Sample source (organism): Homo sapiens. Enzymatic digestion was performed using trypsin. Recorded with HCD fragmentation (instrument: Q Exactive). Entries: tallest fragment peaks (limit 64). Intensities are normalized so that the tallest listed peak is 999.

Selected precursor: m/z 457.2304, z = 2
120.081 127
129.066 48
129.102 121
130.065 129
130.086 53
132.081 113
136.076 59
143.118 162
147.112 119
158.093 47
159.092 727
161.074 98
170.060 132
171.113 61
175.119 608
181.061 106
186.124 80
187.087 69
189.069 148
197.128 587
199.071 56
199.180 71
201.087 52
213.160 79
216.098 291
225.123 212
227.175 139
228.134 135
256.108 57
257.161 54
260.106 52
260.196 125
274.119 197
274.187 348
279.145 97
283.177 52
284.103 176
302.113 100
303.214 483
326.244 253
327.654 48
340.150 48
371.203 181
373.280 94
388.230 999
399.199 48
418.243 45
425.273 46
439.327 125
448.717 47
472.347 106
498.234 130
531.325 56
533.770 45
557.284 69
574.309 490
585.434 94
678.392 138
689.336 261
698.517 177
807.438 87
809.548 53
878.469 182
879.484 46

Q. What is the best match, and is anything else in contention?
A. (pyro)-QLDWNVR - high

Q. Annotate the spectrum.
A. 388.23 -> y3, 159.09 -> Imm-W, 175.12 -> y1, 197.13 -> a2, 574.31 -> y4, 274.19 -> y2, 689.34 -> y5, 225.12 -> b2, 274.12 -> int. DW-28, 371.20 -> y3-17, 302.11 -> int. DW, 279.15 -> y4-17^2+, 557.28 -> y4-17, 257.16 -> y2-17, 340.15 -> b3, 448.72 -> precursor-17^2+, 158.09 -> y1-17

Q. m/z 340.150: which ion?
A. The signal at m/z 340.150 is annotated b3: the first 3 residues (QLD), charge 1+.